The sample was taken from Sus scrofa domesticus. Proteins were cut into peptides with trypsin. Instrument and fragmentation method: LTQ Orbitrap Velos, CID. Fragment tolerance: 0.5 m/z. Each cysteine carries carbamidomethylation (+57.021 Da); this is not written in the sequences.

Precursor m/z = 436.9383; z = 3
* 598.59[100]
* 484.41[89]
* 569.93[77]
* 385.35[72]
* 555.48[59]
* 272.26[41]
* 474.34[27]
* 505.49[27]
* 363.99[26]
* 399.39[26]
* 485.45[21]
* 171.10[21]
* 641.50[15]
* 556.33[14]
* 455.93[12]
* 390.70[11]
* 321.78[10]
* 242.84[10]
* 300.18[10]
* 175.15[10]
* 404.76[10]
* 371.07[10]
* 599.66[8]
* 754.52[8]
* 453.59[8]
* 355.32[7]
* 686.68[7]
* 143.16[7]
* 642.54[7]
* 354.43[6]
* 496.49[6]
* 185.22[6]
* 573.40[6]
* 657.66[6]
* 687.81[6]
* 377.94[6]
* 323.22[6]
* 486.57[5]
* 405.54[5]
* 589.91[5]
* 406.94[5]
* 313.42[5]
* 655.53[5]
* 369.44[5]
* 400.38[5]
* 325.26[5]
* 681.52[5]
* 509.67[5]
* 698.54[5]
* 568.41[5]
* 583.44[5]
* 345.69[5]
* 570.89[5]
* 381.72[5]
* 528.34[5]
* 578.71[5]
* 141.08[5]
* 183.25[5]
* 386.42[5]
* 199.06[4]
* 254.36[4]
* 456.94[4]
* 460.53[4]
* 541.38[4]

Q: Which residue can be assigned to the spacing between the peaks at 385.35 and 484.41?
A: The gap equals 99.06 and corresponds to valine (V), which has a residue mass of 99.07.

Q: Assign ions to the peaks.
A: y1 (175.15); y2 (272.26); y3 (385.35); y4 (484.41); y4++ (242.84); y5 (555.48); y8++ (455.93); y9++ (505.49); y10++ (569.93); y11++ (598.59); b2 (171.10); b3 (300.18); b6 (641.50); b7 (754.52); b7++ (377.94); a2 (143.16); y3 iso1 (386.42); y4 iso1 (485.45); y5 iso1 (556.33); b6 iso1 (642.54)

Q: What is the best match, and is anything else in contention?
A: {"LGEVNKLAVLPR": "almost certain"}

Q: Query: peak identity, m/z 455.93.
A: The ion at m/z 455.93 is y8++, corresponding to the last 8 residues (NKLAVLPR), charge 2+.

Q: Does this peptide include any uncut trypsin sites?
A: Number missed: 1, directly after K6.

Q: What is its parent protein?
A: Leucine-rich repeat-containing protein 51 (LRRC51, A0A8D0W330), residues 117 to 128; the same sequence is also encoded elsewhere (other genes: 4).